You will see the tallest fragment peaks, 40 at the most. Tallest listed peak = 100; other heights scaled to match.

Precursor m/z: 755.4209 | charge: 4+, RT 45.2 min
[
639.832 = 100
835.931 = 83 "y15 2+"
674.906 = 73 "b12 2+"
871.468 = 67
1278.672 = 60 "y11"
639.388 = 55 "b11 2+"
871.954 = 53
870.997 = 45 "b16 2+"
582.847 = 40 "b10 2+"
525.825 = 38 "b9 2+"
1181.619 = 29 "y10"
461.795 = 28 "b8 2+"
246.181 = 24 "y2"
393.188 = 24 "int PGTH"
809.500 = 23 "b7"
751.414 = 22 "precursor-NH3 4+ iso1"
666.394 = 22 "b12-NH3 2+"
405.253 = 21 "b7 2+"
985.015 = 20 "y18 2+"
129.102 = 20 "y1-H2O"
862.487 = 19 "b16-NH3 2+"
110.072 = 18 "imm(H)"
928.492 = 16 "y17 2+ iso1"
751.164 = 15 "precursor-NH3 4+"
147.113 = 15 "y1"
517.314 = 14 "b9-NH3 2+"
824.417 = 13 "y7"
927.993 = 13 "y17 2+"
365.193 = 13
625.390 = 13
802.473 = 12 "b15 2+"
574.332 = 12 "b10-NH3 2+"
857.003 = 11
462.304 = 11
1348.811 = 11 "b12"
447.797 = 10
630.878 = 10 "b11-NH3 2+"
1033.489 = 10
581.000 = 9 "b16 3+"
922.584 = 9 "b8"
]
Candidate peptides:
* LKRKPADLQNLAPGTHPPFITFNSEVK [90%]
Mass error: +3.1 ppm; Intensity explained: 74%; Backbone bonds with an ion: 12 of 26; Protein: Chloride intracellular channel protein 4 (CLIC4, Q9Y696); Protein's organism: Homo sapiens; Measured neutral mass: 3017.654 Da

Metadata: The sample comes from Homo sapiens. The method of fragmentation was HCD.